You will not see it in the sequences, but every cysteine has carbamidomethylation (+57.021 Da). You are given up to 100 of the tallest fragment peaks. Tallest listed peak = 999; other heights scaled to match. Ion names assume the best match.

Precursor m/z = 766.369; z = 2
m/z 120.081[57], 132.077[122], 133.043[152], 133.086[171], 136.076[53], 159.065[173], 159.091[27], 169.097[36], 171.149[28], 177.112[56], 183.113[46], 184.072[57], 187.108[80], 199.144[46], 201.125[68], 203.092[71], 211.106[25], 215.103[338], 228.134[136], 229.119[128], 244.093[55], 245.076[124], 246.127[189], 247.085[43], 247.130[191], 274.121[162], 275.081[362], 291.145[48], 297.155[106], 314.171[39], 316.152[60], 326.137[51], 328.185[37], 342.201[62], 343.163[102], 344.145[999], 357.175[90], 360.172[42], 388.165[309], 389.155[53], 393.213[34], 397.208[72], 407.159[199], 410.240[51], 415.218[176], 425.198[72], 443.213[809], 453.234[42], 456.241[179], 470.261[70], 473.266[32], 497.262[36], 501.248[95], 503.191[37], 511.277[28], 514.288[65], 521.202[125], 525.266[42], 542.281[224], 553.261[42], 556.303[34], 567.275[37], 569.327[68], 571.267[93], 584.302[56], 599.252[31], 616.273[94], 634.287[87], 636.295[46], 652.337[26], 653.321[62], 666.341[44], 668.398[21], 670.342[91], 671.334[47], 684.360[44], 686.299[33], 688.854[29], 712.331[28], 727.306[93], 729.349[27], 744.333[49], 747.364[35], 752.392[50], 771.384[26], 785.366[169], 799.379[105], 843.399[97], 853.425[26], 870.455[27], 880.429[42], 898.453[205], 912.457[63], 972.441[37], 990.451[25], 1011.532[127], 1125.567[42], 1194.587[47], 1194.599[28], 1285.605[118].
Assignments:
m/z 247.130: y(2) +LD
m/z 407.159: y(3) +C
m/z 521.202: y(4) +N
m/z 634.287: y(5) +L
m/z 747.364: y(6) +L
m/z 990.451: y(8) +QD
m/z 215.103: b(2) +VD
m/z 344.145: b(3) +E
m/z 443.213: b(4) +V
m/z 542.281: b(5) +V
m/z 670.342: b(6) +Q
m/z 785.366: b(7) +D
m/z 898.453: b(8) +L
m/z 1011.532: b(9) +L
m/z 1125.567: b(10) +N
m/z 1285.605: b(11) +C
m/z 229.119: y(2)-H2O
m/z 503.191: y(4)-H2O
m/z 616.273: y(5)-H2O
m/z 972.441: y(8)-H2O
m/z 326.137: b(3)-H2O
m/z 425.198: b(4)-H2O
m/z 187.108: a(2)
m/z 316.152: a(3)
m/z 415.218: a(4)
m/z 514.288: a(5)
m/z 870.455: a(8)
m/z 171.149: internal VV-CO
m/z 199.144: internal VV
m/z 228.134: internal VQ
m/z 244.093: internal QD
m/z 245.076: internal DE
m/z 246.127: internal CL-CO
m/z 247.085: internal NC-CO
m/z 274.121: internal CL
m/z 275.081: internal NC
m/z 328.185: internal EVV
m/z 342.201: internal DLL
m/z 343.163: internal VQD
m/z 357.175: internal QDL
m/z 388.165: internal LNC
m/z 456.241: internal EVVQ
m/z 470.261: internal QDLL
m/z 501.248: internal LLNC
m/z 133.043: C(cam) immonium
Best candidate: VDEVVQDLLNCLD
Estimated confidence: 99%
Modifications: only the fixed ones
Calculated mass: 1530.7236 Da
Intensity explained: 70%
Cleavages seen: 10 of 12
Precursor neutral mass: 1530.723 Da
Specificity: one end was not made by the enzyme
Residues the ladder does not order: V1-D2, L12-D13

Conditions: This sample is of Arabidopsis thaliana origin. Experimental condition: strain: Col-0; material: root; treatment: biotin 150 µM, 1 h; extract: streptavidin pull-down of biotinylated proteins. Digest: trypsin. Spectrometer: Q Exactive HF. Charge deconvolution was applied to those fragments whose charge was readable.